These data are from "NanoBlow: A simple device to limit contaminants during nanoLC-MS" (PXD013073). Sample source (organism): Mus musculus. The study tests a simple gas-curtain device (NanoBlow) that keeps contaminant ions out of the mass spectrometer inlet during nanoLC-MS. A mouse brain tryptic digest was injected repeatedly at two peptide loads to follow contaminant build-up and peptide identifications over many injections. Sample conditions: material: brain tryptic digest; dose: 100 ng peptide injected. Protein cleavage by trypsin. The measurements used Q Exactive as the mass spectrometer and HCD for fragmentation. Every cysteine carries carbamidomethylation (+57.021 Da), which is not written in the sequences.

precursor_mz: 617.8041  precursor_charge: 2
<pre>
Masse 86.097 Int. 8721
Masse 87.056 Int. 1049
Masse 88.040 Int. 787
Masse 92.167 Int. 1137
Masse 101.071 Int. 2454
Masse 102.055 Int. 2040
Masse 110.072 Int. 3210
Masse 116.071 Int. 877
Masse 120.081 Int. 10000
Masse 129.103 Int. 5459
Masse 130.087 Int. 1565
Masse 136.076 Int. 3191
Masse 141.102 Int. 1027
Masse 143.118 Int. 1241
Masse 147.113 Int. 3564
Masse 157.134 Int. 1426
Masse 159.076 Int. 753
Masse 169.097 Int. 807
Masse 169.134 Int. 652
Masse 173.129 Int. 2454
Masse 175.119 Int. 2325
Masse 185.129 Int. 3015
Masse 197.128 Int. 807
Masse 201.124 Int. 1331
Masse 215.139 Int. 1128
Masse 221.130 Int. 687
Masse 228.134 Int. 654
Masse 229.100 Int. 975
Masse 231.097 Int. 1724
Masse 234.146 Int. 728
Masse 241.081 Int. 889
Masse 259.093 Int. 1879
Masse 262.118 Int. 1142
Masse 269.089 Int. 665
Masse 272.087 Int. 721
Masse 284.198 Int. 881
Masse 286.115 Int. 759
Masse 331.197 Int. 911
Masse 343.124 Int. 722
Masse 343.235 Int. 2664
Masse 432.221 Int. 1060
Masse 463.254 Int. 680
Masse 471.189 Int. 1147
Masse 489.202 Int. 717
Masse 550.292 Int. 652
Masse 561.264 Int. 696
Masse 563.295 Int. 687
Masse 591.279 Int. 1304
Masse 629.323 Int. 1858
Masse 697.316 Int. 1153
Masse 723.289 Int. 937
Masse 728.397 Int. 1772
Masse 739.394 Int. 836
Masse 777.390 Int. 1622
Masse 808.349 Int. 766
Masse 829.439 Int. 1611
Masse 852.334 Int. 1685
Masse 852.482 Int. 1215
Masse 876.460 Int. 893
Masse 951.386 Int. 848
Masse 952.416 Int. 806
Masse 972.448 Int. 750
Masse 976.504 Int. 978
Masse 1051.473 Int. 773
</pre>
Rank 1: EEFTVNGDPVK
Confidence: confident, 99%
Mods: none
Chemical formula: C54H83N13O20
Theoretical neutral mass: 1233.5877 Da
Share of listed intensity explained: 38%
Cleavages seen: 6 of 10
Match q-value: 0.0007
Precursor neutral mass: 1233.594 Da
Order taken from the database: N6-D8, P9-V10
Annotation:
* 87.056 = Imm-N
* 88.040 = Imm-D
* 102.055 = a1
* 120.081 = Imm-F
* 129.103 = y1-H2O
* 130.087 = y1-NH3
* 147.113 = y1
* 231.097 = a2
* 241.081 = b2-H2O
* 259.093 = b2
* 343.235 = y3
* 489.202 = b4-H2O
* 629.323 = y6
* 728.397 = y7
* 829.439 = y8
* 976.504 = y9